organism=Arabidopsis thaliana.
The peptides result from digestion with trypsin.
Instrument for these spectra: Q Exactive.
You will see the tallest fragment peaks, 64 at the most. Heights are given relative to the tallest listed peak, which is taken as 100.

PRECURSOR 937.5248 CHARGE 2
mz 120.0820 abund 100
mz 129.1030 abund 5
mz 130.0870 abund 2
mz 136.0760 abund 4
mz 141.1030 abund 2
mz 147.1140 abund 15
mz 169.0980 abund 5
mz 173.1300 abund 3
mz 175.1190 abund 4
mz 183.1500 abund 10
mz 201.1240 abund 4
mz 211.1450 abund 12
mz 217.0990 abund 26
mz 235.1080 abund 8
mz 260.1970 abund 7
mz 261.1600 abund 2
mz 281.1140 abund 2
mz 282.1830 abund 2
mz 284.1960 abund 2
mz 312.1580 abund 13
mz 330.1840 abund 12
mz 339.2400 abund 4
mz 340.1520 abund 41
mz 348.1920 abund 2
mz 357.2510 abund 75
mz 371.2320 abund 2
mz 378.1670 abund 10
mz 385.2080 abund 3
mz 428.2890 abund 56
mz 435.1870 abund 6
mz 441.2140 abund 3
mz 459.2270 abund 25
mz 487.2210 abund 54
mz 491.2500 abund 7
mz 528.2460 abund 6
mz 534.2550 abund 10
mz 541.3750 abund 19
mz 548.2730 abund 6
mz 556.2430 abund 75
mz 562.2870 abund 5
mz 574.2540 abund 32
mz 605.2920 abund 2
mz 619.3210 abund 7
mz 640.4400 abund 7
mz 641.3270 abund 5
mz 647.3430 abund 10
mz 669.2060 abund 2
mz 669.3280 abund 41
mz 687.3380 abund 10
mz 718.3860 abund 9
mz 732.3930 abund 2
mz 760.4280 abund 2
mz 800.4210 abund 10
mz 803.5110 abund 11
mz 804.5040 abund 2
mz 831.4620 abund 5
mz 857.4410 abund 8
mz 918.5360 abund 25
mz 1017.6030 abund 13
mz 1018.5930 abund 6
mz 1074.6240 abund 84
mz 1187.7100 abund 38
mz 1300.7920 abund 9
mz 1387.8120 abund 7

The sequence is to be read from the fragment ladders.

The precursor has m/z 937.5248 and charge 2+, which gives a neutral mass of 1873.035 Da.

In the y series, reading runs from the C-terminus and begins at water plus a proton (19.018):
y1 147.1140: +128.0962 = K
y2 260.1970: +113.0830 = L/I
y3 357.2510: +97.0540 = P
y4 428.2890: +71.0380 = A
y5 541.3750: +113.0860 = L/I
y6 640.4400: +99.0650 = V
y7 803.5110: +163.0710 = Y
y8 918.5360: +115.0250 = D
y9 1017.6030: +99.0670 = V
y10 1074.6240: +57.0210 = G
y11 1187.7100: +113.0860 = L/I
y12 1300.7920: +113.0820 = L/I
Gap between the last y ion and the whole peptide (MH+): 573.25 = a gap, not read here

For the b series, read from the N-terminus and start from a proton (1.007):
b ion 340.1520: +339.1447 = a gap, not read here
b ion 487.2210: +147.0690 = F
b ion 574.2540: +87.0330 = S
b ion 687.3380: +113.0840 = L/I
b ion 800.4210: +113.0830 = L/I
b ion 857.4410: +57.0200 = G

Sequence with mass gaps: [gap 339.1447]FSLLGVDYVLAPLK. Leu and Ile weigh the same, so both are written L.

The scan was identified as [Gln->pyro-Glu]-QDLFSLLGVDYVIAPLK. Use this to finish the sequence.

339.1447 = [Gln->pyro-Glu]-QDL (calculated 339.143)
Total: 1873.024 Da calculated, 1873.035 Da from the precursor.

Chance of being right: 99%
Explained peaks:
mz,ion
120.0820,Imm-F
129.1030,y1-H2O+
130.0870,y1-NH3+
136.0760,Imm-Y
141.1030,int AP-CO
147.1140,y1+
169.0980,int AP
173.1300,int SL-CO
183.1500,int PL-CO
201.1240,int SL
211.1450,int PL
217.0990,int FS-H2O
235.1080,int FS
260.1970,y2+
261.1600,int LF
282.1830,int IAP
284.1960,int LLG
312.1580,a3+
330.1840,int LFS-H2O
339.2400,y3-H2O+
340.1520,b3+
348.1920,int LFS
357.2510,y3+
371.2320,int SLLG
378.1670,int VDY
385.2080,int LGVD
428.2890,y4+
435.1870,int GVDY
459.2270,a4+
487.2210,b4+
491.2500,int DYVI
541.3750,y5+
556.2430,b5-H2O+
574.2540,b5+
640.4400,y6+
669.3280,b6-H2O+
687.3380,b6+
800.4210,b7+
803.5110,y7+
857.4410,b8+
918.5360,y8+
1017.6030,y9+
1074.6240,y10+
1187.7100,y11+
1300.7920,y12+